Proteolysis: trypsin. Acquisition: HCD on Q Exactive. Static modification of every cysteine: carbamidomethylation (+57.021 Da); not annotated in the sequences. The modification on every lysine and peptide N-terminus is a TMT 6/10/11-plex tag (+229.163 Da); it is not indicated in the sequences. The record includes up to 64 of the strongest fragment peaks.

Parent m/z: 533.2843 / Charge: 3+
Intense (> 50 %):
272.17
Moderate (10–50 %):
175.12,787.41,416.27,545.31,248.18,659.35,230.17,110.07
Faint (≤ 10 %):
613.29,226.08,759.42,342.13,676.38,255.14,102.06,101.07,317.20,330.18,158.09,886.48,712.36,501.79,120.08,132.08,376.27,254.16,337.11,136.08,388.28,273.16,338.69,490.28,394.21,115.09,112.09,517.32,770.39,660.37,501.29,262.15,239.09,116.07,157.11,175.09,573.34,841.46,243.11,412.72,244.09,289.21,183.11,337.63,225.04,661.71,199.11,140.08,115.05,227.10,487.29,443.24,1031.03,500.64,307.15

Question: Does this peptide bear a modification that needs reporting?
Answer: No reportable modification.

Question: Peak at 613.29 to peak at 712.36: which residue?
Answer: The residue mass of valine (V) is 99.07, which matches the gap of 99.07.

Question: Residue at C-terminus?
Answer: Residue: arginine (R).

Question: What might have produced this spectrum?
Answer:
- SVENQVVPEDPR	0.99

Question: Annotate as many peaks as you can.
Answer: 272.17 y2; 175.12 y1; 787.41 b5; 416.27 b2; 545.31 b3; 659.35 b4; 230.17 cleaved tag; 613.29 y5; 226.08 internal EN-H2O; 759.42 a5; 342.13 internal PED; 255.14 y2-NH3; 102.06 imm E; 101.07 imm Q; 317.20 b1; 158.09 y1-NH3; 886.48 b6; 712.36 y6; 254.16 y2-H2O; 388.28 a2; 112.09 imm R-NH3; 517.32 a3; 770.39 b5-NH3; 157.11 y1-H2O; 243.11 internal NQ; 244.09 internal EN; 289.21 a1; 199.11 internal PE-CO; 227.10 internal PE; 307.15 y5^2+